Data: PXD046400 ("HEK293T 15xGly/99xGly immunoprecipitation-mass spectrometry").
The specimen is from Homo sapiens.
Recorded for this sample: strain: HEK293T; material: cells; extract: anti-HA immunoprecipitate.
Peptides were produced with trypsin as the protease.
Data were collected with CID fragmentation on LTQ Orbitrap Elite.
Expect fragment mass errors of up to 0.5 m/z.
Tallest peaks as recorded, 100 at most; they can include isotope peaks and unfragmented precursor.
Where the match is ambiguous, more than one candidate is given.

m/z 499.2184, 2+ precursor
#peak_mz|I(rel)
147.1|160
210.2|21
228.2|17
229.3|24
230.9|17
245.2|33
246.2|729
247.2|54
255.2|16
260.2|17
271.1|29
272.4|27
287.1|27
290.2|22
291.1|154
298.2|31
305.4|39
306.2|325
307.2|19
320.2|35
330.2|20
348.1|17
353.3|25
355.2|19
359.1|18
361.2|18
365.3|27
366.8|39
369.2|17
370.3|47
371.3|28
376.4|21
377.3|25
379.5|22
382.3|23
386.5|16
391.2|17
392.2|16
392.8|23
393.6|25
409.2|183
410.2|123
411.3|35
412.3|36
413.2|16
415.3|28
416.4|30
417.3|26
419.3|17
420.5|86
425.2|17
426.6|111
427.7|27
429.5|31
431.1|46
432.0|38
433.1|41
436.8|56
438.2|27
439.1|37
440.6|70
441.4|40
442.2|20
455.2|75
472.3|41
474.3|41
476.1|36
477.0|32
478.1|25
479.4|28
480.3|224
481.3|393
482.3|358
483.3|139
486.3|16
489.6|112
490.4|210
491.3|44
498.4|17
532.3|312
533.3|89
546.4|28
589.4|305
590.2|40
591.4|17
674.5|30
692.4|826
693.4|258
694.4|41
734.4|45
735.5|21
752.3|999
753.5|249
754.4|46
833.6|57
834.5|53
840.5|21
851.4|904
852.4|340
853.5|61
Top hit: SAM[+15.9949]PEGYVQ - 0.99
Mods: oxidation on M3 | Error: -0.0 ppm | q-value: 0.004 | From protein: Green fluorescent protein (GFP, P42212) | Protein's organism: Aequorea victoria
Ions assigned: 752.3 = b7; 851.4 = b8; 692.4 = y6; 246.2 = y2; 852.4 = b8 isotope; 306.2 = b3; 532.3 = b5; 589.4 = b6; 693.4 = y6 isotope; 753.5 = b7 isotope; 490.4 = precursor-H2O²⁺; 409.2 = y3; 147.1 = y1; 533.3 = b5 isotope; 734.4 = b7-H2O; 590.2 = b6 isotope; 674.5 = y6-H2O; 735.5 = b7-H2O isotope